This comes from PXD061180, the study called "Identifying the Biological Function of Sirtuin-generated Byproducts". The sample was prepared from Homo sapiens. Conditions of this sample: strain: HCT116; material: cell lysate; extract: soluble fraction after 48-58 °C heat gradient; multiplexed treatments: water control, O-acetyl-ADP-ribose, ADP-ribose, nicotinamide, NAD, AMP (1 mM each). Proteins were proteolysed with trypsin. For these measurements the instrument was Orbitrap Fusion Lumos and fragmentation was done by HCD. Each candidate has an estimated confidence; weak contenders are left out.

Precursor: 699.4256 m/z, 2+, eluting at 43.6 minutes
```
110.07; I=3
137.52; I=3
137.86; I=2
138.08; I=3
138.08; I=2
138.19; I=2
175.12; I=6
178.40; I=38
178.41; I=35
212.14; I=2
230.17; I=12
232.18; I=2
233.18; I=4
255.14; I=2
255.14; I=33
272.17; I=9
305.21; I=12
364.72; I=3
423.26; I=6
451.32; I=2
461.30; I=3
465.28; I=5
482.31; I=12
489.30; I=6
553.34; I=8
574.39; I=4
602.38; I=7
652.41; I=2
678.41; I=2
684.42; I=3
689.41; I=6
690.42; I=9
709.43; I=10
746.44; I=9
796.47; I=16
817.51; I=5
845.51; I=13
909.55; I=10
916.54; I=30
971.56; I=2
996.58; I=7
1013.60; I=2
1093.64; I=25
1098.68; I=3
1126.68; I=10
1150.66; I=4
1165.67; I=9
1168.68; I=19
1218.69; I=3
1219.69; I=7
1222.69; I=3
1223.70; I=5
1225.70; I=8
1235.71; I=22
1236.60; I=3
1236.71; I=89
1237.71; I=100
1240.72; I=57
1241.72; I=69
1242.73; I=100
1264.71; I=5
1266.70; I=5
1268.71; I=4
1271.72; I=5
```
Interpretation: [TMTpro]-PSLSGVAPLPR (confidence 99%)
Formula: C57[13C]7H109N15[15N]2O17
Precursor mass error: +0.3 ppm
Intensity explained: 26%
Backbone bonds with an ion: 10 of 10
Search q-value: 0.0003
Protein match: Host cell factor 1 (HCFC1, P51610)
Residues: 245-255
Protein's organism: Homo sapiens
Observed mass: 1396.837 Da
Order taken from the database: none
Annotated peaks: [(255.14, "y2-NH3"), (916.54, "b7"), (796.47, "y8"), (845.51, "b6"), (482.31, "y4"), (305.21, "whole tag"), (1126.68, "b9"), (909.55, "y9"), (709.43, "y7"), (746.44, "b5"), (272.17, "y2"), (690.42, "precursor-H2O²⁺"), (553.34, "y5"), (996.58, "y10"), (602.38, "b3"), (689.41, "b4"), (489.30, "b2"), (175.12, "y1"), (817.51, "a6"), (465.28, "y4-NH3"), (574.39, "a3"), (1098.68, "a9"), (461.30, "a2"), (652.41, "y6"), (1013.60, "b8")]